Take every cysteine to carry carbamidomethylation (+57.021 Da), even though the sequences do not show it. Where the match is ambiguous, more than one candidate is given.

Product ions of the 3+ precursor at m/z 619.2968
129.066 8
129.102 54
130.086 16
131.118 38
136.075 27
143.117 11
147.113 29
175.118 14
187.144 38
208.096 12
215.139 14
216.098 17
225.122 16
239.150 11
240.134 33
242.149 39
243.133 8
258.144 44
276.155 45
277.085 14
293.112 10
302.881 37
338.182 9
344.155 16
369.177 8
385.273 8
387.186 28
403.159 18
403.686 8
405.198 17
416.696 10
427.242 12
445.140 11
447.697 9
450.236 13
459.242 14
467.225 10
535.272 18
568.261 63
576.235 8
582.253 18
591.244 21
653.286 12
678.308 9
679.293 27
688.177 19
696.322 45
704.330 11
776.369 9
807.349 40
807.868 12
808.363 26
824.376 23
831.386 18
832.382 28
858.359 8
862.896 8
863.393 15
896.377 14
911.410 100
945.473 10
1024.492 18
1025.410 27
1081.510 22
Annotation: 129.102 y(1)-H2O; 130.086 y(1)-NH3; 136.075 Imm-Y; 147.113 y(1); 216.098 internal SQ; 225.122 b(2)-NH3; 242.149 b(2); 258.144 y(2)-H2O; 276.155 y(2); 277.085 internal EM(+15.99); 293.112 internal YE; 344.155 internal SQQ; 387.186 y(3)-H2O; 403.686 y(6)-H2O++; 405.198 y(3); 416.696 b(7)++; 447.697 y(7)-NH3++; 568.261 y(4); 678.308 y(5)-H2O; 679.293 y(11)++; 696.322 y(5); 807.349 y(6)-NH3; 807.868 y(13)++; 824.376 y(6); 832.382 b(7); 862.896 y(14)-H2O++; 863.393 y(14)-NH3++; 911.410 y(7); 945.473 b(8); 1024.492 y(8); 1081.510 y(9)
Top hit: LQKEM(+15.99)EGLSQQYEEK
Conf.: 0.99
Bond coverage: 11 of 14
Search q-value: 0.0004
Protein match: Myosin-11 (Myh11, O08638)
Protein positions: 1397-1411
Organism: Mus musculus
Observed mass: 1854.869 Da
Order not fixed by the main ion series: L1-Q2, K3-E4, M5-E6

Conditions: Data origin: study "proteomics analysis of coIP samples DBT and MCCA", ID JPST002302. Sample source (organism): Mus musculus. Sample details: treatment: IgG control pull-down. The protease used was trypsin. Peptides were fragmented with HCD and the spectra were recorded on Q Exactive.